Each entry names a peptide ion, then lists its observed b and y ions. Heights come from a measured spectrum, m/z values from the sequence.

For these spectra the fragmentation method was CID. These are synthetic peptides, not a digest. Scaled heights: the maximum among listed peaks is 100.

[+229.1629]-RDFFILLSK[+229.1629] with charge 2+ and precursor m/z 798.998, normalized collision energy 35
345.242|4 = y4^2+
376.276|38 = y1
386.271|35 = b1
398.221|2 = b4^2+
454.763|2 = b5^2+
463.308|62 = y2
501.298|51 = b2
511.305|6 = b6^2+
548.852|2 = y7^2+
567.847|3 = b7^2+
576.392|50 = y3
606.365|3 = y8^2+
611.363|7 = b8^2+
648.367|13 = b3
689.476|42 = y4
802.560|7 = y5
908.519|23 = b5
949.628|15 = y6
1021.603|26 = b6
1096.697|100 = y7
1134.687|38 = b7
1211.724|61 = y8
1221.719|24 = b8

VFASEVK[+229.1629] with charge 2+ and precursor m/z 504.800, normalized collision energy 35
247.144|32 = b2
318.181|18 = b3
346.213|2 = y4^2+
376.276|100 = y1
381.732|14 = y5^2+
405.213|14 = b4
455.266|9 = y6^2+
475.344|94 = y2
534.256|45 = b5
604.387|24 = y3
633.324|44 = b6
691.419|34 = y4
762.456|46 = y5

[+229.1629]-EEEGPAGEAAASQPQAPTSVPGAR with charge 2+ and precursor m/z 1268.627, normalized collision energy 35
359.213|2 = b1
400.230|20 = y4
488.255|15 = b2
499.299|1 = y5
586.331|6 = y6
617.298|21 = b3
674.319|11 = b4
687.378|3 = y7
771.372|6 = b5
784.431|33 = y8
842.409|14 = b6
855.468|18 = y9
899.431|11 = b7
983.527|3 = y10
1028.473|32 = b8
1080.580|100 = y11
1099.510|22 = b9
1170.548|27 = b10
1208.638|16 = y12
1241.585|23 = b11
1295.670|22 = y13
1328.617|16 = b12
1366.707|21 = y14
1437.745|17 = y15
1456.675|51 = b13
1508.782|28 = y16
1637.824|4 = y17
1681.787|8 = b15
1694.846|11 = y18
1752.824|21 = b16
1862.936|9 = y20
1919.957|17 = y21

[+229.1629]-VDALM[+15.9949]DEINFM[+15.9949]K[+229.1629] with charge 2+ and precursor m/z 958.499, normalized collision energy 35
376.276|25 = y1
444.266|100 = b2
628.387|50 = b4
784.422|25 = y4
890.449|100 = b6
897.507|25 = y5
1026.549|75 = y6
1132.576|25 = b8
1472.733|50 = y10